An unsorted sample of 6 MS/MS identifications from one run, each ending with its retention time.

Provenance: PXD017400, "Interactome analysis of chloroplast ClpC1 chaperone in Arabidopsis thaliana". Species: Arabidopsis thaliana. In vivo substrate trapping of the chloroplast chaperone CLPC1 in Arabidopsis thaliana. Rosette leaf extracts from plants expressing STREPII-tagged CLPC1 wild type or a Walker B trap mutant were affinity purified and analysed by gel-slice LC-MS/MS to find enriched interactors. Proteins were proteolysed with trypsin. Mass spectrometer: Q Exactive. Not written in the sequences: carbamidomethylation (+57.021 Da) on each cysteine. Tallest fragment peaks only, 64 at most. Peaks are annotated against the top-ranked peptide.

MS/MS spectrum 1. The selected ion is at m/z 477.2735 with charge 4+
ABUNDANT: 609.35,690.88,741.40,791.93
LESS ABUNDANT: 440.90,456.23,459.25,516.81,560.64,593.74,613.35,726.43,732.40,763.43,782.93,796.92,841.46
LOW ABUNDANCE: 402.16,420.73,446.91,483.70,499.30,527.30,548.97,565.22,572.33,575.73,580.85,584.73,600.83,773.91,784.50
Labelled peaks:
* 456.23 = y_4
* 763.43 = y_7
* 516.81 = y_9++
* 580.85 = y_10++
* 609.35 = y_11++
* 690.88 = y_12++
* 741.40 = y_13++
* 791.93 = y_14++
* 560.64 = y_15+++
* 420.73 = y_15++++
* 572.33 = b_10++
* 600.83 = y_11-NH3++
* 732.40 = y_13-H2O++
* 782.93 = y_14-H2O++
Peptide: ILPTTYGQLRPPLGSHR 99%
Elution time: 25.6 minutes

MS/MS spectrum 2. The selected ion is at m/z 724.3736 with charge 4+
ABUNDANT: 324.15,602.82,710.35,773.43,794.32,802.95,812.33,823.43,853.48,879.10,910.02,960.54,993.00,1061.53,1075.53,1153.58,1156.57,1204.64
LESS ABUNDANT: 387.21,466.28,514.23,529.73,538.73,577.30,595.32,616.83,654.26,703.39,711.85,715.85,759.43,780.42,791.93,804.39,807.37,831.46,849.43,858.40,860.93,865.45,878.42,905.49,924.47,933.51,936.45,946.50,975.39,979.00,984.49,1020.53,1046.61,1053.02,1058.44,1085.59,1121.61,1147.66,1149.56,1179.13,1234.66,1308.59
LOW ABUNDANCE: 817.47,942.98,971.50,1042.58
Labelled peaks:
* 773.43 = y_7
* 387.21 = y_7++
* 759.43 = y_14++
* 802.95 = y_15++
* 853.48 = y_16++
* 910.02 = y_17++
* 960.54 = y_18++
* 1085.59 = y_20++
* 324.15 = b_2
* 654.26 = b_5
* 812.33 = b_7
* 975.39 = b_8
* 538.73 = b_9++
* 936.45 = b_17++
* 993.00 = b_18++
* 1061.53 = b_19++
* 879.10 = b_24+++
* 794.32 = b_7-H2O
* 1058.44 = b_9-H2O
* 984.49 = b_18-NH3++
* 1053.02 = b_19-NH3++
* 514.23 = internal-PAMVD
Peptide: HWSQDASYTLTSIGRPAIHPAMVDLK 99%
Elution time: 32.1 minutes

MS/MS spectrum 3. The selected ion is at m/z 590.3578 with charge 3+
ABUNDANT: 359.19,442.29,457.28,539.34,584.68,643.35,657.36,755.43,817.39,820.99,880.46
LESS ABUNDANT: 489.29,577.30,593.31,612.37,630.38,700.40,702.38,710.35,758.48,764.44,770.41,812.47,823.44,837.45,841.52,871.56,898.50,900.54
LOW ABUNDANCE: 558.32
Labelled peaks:
* 630.38 = y_5
* 758.48 = y_6
* 871.56 = y_7
* 764.44 = y_13++
* 820.99 = y_14++
* 770.41 = b_7
* 898.50 = b_8
* 755.43 = b_13++
* 612.37 = y_5-H2O
* 812.47 = y_14-NH3++
* 584.68 = parent-NH3+++
Peptide: KLQGEVDKLKEQILK 99%
Elution time: 26.2 minutes

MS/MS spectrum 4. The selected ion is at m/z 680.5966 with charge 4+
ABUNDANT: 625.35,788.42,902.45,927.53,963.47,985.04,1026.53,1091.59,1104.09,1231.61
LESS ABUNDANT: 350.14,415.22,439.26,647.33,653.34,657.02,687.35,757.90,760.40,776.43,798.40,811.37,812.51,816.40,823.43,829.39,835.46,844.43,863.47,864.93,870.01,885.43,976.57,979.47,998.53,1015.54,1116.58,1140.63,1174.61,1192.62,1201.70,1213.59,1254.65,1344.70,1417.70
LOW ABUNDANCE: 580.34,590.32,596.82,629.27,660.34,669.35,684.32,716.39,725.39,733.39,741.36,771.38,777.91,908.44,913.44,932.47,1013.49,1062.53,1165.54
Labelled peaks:
* 415.22 = y_3
* 625.35 = y_5
* 788.42 = y_6
* 902.45 = y_7
* 1015.54 = y_8
* 1116.58 = y_9
* 1231.61 = y_10
* 1344.70 = y_11
* 777.91 = y_13++
* 1104.09 = y_19++
* 350.14 = b_3
* 1165.54 = b_10
* 771.38 = y_6-NH3
* 885.43 = y_7-NH3
* 998.53 = y_8-NH3
* 1213.59 = y_10-H2O
* 439.26 = internal-PLLD
Peptide: GEYYSNRPPTPLLDTINYPIHMK 99%
Elution time: 33.9 minutes

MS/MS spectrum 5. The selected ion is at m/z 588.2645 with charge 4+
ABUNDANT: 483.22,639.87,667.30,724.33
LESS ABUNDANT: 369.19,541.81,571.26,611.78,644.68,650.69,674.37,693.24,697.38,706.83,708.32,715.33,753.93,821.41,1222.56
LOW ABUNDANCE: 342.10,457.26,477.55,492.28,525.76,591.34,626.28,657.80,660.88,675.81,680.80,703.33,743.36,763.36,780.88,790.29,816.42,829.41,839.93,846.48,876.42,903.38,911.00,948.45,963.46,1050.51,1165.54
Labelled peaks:
* 369.19 = y_3
* 571.26 = y_5
* 708.32 = y_6
* 821.41 = y_7
* 1050.51 = y_9
* 525.76 = y_9++
* 1165.54 = y_10
* 1222.56 = y_11
* 611.78 = y_11++
* 675.81 = y_12++
* 724.33 = y_13++
* 483.22 = y_13+++
* 780.88 = y_14++
* 829.41 = y_15++
* 693.24 = b_6
* 790.29 = b_7
* 903.38 = b_8
* 667.30 = y_12-NH3++
* 715.33 = y_13-H2O++
Peptide: GFEDDEPLPQGDTQIHSDGHR 99%
Elution time: 22.8 minutes

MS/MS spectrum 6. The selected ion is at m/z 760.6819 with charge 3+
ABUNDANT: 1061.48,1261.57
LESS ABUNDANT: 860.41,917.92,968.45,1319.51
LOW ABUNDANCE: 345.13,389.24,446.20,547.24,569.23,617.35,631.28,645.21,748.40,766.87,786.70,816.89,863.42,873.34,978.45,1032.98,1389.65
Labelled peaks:
* 389.24 = y_3
* 617.35 = y_5
* 748.40 = y_6
* 863.42 = y_7
* 978.45 = y_8
* 547.24 = y_9++
* 1261.57 = y_11
* 631.28 = y_11++
* 1389.65 = y_12
* 816.89 = y_15++
* 860.41 = y_16++
* 917.92 = y_17++
* 968.45 = y_18++
* 1032.98 = y_19++
* 1061.48 = y_20++
* 345.13 = b_4
* 446.20 = b_5
Peptide: SAGETDSTAAKPADDDMVELEK 99%
Elution time: 23.0 minutes